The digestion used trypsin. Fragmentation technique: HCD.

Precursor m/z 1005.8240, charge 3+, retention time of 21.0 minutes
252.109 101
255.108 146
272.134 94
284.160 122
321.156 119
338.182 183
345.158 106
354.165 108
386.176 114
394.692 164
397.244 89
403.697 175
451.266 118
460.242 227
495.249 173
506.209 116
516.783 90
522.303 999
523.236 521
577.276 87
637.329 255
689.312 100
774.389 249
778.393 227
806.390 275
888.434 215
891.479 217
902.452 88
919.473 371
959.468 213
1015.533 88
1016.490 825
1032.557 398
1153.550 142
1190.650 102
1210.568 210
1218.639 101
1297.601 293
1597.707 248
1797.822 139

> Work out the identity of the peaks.
338.182: y2 +YR, 451.266: y3 +L, 522.303: y4 +A, 637.329: y5 +D, 774.389: y6 +H, 888.434: y7 +N, 959.468: y8 +A, 1016.490: y9 +G, 1153.550: y10 +H, 577.276: y10^2, 1210.568: y11 +G, 1297.601: y12 +S, 1597.707: y15 +GNE, 1797.822: y17 +SL, 272.134: b2 +DR, 386.176: b3 +N, 523.236: b4 +H, 354.165: b6^2 +PS, 806.390: b7 +V, 403.697: b7^2, 919.473: b8 +I, 460.242: b8^2, 1032.557: b9 +I, 516.783: b9^2, 1218.639: b10 +W, 321.156: y2-NH3, 255.108: b2-NH3, 506.209: b4-NH3, 689.312: b6-H2O, 345.158: b6-H2O^2, 394.692: b7-H2O^2, 902.452: b8-NH3, 1015.533: b9-NH3, 778.393: a7, 891.479: a8, 252.109: int NH, 284.160: int PSV, 397.244: int PSVI

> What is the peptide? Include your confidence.
DRNHPSVIIWSLGNESGHGANHDALYR
Reliability: 99%

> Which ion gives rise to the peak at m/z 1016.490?
The ion y9 gives the peak at m/z 1016.490; it corresponds to the last 9 residues (GANHDALYR), charge 1+.

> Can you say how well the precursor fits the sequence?
The computed m/z is 1005.8238; the error is therefore +0.2 ppm.